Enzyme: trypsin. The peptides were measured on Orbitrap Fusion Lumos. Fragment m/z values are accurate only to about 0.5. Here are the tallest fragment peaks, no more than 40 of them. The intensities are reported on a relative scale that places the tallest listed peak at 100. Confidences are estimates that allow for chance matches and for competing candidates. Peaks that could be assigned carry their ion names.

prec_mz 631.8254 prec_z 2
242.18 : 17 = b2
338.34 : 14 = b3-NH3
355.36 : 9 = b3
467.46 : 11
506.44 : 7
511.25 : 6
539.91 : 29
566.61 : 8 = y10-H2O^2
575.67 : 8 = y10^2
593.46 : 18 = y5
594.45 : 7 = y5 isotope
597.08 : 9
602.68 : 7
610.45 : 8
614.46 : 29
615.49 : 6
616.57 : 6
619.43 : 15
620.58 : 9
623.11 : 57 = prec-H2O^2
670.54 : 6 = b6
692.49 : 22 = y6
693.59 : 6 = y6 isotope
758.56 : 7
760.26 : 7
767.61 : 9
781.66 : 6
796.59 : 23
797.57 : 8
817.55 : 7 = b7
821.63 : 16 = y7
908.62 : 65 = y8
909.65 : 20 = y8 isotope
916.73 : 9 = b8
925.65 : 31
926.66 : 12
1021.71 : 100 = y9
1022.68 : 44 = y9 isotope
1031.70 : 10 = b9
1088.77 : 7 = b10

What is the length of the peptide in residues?
The peptide is 11 residues long.

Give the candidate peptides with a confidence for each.
LQLSEVM(ox)VDGR
How sure: near certain

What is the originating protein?
Uncharacterized protein (SELMODRAFT_270805, D8RFE7), residues 159 to 169.

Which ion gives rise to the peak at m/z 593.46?
At m/z 593.46 the ion is y5, which denotes the last 5 residues (MVDGR), charge 1+.